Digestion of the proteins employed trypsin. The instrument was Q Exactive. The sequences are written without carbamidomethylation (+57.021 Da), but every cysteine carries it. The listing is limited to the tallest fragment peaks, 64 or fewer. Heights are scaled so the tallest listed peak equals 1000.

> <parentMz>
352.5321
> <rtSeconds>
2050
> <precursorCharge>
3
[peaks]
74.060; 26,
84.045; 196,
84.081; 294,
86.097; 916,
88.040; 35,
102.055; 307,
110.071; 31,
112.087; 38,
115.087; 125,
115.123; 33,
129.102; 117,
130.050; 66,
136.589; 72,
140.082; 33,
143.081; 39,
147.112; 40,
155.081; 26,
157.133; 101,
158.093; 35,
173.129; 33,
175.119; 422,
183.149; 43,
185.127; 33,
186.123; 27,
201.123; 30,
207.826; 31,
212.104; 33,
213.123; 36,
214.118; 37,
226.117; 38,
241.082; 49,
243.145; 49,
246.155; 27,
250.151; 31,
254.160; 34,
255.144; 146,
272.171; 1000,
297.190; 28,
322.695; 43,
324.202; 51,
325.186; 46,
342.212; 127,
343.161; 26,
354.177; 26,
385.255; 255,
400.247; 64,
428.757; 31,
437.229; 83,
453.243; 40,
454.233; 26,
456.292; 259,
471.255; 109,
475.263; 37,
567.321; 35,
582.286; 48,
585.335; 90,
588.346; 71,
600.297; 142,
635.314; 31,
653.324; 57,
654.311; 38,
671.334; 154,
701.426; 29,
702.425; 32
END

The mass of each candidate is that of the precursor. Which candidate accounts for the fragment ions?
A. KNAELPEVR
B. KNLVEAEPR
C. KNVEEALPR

KNVEEALPR, candidate C. The b and y ion matches total 2 for A, 4 for B and 11 for C.

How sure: 99%
Fragment annotation:
y1 175.119
y2 272.171
y2++ 136.589
y3 385.255
y4 456.292
y5 585.335
b2 243.145
b3 342.212
b4 471.255
b5 600.297
b6 671.334
y1-NH3 158.093
y2-H2O 254.160
y2-NH3 255.144
y5-H2O 567.321
b2-NH3 226.117
b3-H2O 324.202
b3-NH3 325.186
b4-H2O 453.243
b4-NH3 454.233
b5-H2O 582.286
b6-H2O 653.324
b6-NH3 654.311
internal AL-CO 157.133
internal AL 185.127
internal NV-CO 186.123
internal NV 214.118
internal NVE 343.161
imm E-H2O 84.045
imm K-NH3 84.081
imm L/I 86.097
imm E 102.055
imm R-NH3 112.087